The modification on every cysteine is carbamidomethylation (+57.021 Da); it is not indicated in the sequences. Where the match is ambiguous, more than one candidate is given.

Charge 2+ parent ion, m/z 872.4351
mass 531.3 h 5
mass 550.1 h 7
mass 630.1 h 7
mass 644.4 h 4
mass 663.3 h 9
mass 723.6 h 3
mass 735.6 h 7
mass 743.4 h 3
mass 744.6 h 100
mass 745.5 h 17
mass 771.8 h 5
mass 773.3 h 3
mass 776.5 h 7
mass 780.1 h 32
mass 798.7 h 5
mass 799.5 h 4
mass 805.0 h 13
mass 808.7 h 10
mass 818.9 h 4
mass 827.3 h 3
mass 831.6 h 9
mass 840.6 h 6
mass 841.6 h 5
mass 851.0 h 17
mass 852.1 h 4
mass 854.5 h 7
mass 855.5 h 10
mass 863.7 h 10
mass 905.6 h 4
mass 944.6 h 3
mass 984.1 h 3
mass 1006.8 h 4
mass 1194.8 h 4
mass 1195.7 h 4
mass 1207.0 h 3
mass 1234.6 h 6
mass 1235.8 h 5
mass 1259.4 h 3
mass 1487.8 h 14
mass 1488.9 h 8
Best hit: NAAPGVDLTELLNNM(ox)R [0.99]
Mods: oxidation on M15
Monoisotopic mass: 1742.8621 Da
Precursor error: -3.7 ppm
Matched intensity: 55%
Cleavages seen: 7 of 15
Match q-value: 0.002
Neutral mass: 1742.856 Da
Order not fixed by the main ion series: N1-A2, P4-V6, D7-T9, N13-R16
Identified fragments: {"y4": 550.1, "y5": 663.3, "y13(2+)": 744.6, "y6": 776.5, "y14(2+)": 780.1, "precursor-H2O(2+)": 863.7, "y7": 905.6, "b12": 1194.8, "b12+i": 1195.7, "y10": 1234.6, "y10+i": 1235.8, "y13": 1487.8, "y13+i": 1488.9}

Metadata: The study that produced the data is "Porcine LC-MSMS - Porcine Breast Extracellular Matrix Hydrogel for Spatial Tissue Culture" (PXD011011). The sample under study is from Sus scrofa domesticus. The sample: material: decellularized breast fatty tissue extracellular matrix. For digestion, trypsin was used. Instrument = LTQ Orbitrap Elite. Fragments were measured at unit resolution, so match them within 0.5 m/z.